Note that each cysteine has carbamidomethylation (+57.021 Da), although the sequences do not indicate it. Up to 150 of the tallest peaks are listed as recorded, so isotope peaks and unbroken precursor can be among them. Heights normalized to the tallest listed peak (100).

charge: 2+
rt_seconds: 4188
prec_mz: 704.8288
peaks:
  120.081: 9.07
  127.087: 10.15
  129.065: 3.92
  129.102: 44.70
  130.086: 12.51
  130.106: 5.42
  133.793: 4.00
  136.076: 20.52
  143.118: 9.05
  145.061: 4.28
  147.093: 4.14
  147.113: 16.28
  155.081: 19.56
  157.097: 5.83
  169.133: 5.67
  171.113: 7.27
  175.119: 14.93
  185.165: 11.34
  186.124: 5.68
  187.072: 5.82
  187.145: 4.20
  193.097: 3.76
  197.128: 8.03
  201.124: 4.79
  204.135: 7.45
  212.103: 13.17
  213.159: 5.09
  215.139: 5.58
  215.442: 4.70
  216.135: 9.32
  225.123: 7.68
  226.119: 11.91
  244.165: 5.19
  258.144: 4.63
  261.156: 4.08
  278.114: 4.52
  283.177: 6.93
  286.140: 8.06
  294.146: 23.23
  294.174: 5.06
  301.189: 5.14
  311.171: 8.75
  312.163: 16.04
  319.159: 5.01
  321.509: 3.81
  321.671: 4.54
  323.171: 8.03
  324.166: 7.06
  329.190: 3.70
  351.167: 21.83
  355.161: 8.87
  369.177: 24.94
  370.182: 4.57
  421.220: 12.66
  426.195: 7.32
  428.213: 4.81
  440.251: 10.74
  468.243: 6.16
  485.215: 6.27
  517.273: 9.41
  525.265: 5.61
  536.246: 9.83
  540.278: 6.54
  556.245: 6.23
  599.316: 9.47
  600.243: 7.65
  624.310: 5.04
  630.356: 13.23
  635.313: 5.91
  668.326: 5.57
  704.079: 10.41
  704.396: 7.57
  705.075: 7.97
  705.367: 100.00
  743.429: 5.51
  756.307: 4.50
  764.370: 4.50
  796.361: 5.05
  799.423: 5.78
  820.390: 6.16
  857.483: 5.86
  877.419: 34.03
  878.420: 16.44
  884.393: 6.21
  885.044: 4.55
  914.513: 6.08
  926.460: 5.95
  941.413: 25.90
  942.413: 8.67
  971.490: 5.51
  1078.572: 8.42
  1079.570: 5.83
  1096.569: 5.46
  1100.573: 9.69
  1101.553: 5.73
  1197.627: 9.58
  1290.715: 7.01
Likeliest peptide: (pyro)-QISGVGGQVDYM(ox)R [confident]
Modified residues: cyclisation to pyroglutamate on the N-terminus and oxidation on M12
Calculated monoisotopic mass: 1407.6453 Da
Precursor neutral mass: 1407.643 Da
Matched peaks: 877.419 y8-CH4SO | 941.413 y8 | 369.177 b4 | 294.146 b3-H2O | 351.167 b4-H2O | 136.076 immonium Y | 878.420 y8-CH4SO M+1 | 175.119 y1 | 421.220 y3-CH4SO | 440.251 a5 | 536.246 y4-CH4SO | 942.413 y8 M+1 | 197.128 a2 | 225.123 b2 | 600.243 y4 | 485.215 y3 | 884.393 y7 | 468.243 b5 | 820.390 y7-CH4SO | 635.313 y5-CH4SO | 525.265 b6 | 258.144 int(ISG) | 370.182 b4 M+1

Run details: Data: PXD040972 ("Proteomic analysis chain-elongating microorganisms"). The sample: organism: Clostridium kluyveri-dominated enrichment culture; material: cell pellet; medium: mineral medium. Enzyme: trypsin. How were the spectra acquired? On Q Exactive, using HCD.